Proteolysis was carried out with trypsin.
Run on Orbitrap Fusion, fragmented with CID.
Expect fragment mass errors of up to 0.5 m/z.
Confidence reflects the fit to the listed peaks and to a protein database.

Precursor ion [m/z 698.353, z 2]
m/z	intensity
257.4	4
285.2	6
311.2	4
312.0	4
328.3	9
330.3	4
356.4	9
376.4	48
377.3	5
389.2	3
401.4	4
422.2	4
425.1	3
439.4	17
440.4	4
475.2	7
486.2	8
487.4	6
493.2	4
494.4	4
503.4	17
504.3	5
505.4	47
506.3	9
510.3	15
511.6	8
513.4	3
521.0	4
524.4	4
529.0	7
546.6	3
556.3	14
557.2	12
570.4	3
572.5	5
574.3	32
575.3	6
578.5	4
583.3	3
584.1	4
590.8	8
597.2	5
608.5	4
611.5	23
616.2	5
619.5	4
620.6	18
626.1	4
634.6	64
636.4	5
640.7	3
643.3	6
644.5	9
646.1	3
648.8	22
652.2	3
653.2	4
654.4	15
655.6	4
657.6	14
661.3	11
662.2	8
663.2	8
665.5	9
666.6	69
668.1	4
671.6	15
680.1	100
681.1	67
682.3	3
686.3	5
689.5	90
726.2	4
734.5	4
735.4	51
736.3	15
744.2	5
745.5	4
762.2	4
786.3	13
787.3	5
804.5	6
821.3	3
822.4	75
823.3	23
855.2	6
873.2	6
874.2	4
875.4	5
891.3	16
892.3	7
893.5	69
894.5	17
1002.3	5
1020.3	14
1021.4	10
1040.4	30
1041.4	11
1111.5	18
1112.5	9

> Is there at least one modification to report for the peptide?
Yes. The peptide carries the following: oxidation on M5 and a TMT 6/10/11-plex tag on K11.

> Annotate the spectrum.
285.2,b3
328.3,a4
356.4,b4
376.4,y1
377.3,y1 13C
486.2,b5-NH3
503.4,b5
504.3,b5 13C
505.4,y2
506.3,y2 13C
556.3,b6-H2O or y8 2+
574.3,b6
575.3,b6 13C
620.6,y9 2+
634.6,y3
643.3,b7-H2O
648.8,y10 2+
661.3,b7
689.5,parent-H2O 2+
735.4,y4
736.3,y4 13C
744.2,b8-H2O
762.2,b8
822.4,y5
823.3,y5 13C
875.4,y6-H2O
891.3,b9
892.3,b9 13C
893.5,y6
894.5,y6 13C
1002.3,b10-H2O
1020.3,b10
1021.4,b10 13C
1040.4,y7
1041.4,y7 13C
1111.5,y8
1112.5,y8 13C

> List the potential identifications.
VGQAM[+15.9949]ASTEEK[+229.1629] 0.99

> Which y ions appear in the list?
y1, y2, y3, y4, y5, y6, y7, y8, y9 and y10.

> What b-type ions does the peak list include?
b3, b4, b5, b6, b7, b8, b9 and b10.

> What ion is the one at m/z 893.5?
Assignment for m/z 893.5: y6, i.e. the last 6 residues (ASTEEK), charge 1+.

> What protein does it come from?
Dolichyl-diphosphooligosaccharide--protein glycosyltransferase subunit STT3A (Stt3a, P46978), residues 555 to 565.